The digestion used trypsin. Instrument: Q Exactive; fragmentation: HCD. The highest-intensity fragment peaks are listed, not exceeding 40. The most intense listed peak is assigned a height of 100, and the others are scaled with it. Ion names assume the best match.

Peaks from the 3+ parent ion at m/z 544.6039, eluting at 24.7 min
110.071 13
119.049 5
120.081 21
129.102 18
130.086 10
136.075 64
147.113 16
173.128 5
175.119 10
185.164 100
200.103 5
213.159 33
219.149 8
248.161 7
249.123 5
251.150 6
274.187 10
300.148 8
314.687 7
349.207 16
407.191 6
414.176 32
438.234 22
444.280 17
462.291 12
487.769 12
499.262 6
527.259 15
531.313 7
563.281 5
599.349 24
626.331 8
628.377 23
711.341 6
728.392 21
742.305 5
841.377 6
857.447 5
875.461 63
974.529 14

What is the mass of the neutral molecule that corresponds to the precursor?
The expression (m/z − 1.00728) × 3 evaluates to 1630.790 Da.

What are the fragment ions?
y1 +K at 147.113 | y4 +PTV at 444.280 | y5 +S at 531.313 | y6++ +P at 314.687 | b3 +YDK at 407.191 | b6 +DYG at 742.305 | b7 +V at 841.377 | y1-H2O at 129.102 | y1-NH3 at 130.086 | Y immonium at 136.075

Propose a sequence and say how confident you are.
YDKDYGVYPSPTVK 99%

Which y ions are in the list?
y1, y4, y5 and y6.

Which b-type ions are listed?
b3, b6 and b7.